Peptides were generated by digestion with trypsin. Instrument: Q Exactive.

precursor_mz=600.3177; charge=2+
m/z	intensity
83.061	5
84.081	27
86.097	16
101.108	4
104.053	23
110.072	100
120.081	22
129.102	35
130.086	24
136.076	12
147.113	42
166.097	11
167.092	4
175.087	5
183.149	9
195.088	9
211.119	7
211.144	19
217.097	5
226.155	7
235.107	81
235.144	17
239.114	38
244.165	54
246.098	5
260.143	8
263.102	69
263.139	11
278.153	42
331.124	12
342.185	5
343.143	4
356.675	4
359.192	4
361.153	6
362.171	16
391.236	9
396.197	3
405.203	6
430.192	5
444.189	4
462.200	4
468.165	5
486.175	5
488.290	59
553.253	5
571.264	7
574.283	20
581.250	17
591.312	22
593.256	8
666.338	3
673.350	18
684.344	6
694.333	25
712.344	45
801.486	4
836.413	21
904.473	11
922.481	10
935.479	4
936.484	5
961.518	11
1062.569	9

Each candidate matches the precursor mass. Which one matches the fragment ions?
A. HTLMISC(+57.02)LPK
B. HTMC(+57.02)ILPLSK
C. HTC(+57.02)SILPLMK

C, HTC(+57.02)SILPLMK.

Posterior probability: 0.99
Peak annotations: imm K-17 (84.081), imm L/I (86.097), imm K (101.108), imm M (104.053), imm H (110.072), y1-18 (129.102), y1-17 (130.086), y1 (147.113), internal LP-28 (183.149), a2 (211.119), internal LP (211.144), b2 (239.114), y2-18 (260.143), y2 (278.153), internal PLM (342.185), internal C(+57.02)SI-18 (343.143), b6^2 (356.675), internal C(+57.02)SI (361.153), y3 (391.236), b7-18^2 (396.197), b7^2 (405.203), internal TC(+57.02)SI (462.200), b4-18 (468.165), b4 (486.175), y4 (488.290), b5-18 (581.250), precursor-18^2 (591.312), b6-18 (694.333), b6 (712.344), y7 (801.486), b8-18 (904.473), b8 (922.481), y8 (961.518), y9 (1062.569)
Looks chimeric with: DFVYVSQDPK, charge 2, m/z 599.29; its peaks: y2 (244.165), b2 (263.102), y3 (359.192), b3 (362.171), y5 (574.283), y6 (673.350), y7 (836.413), y8 (935.479)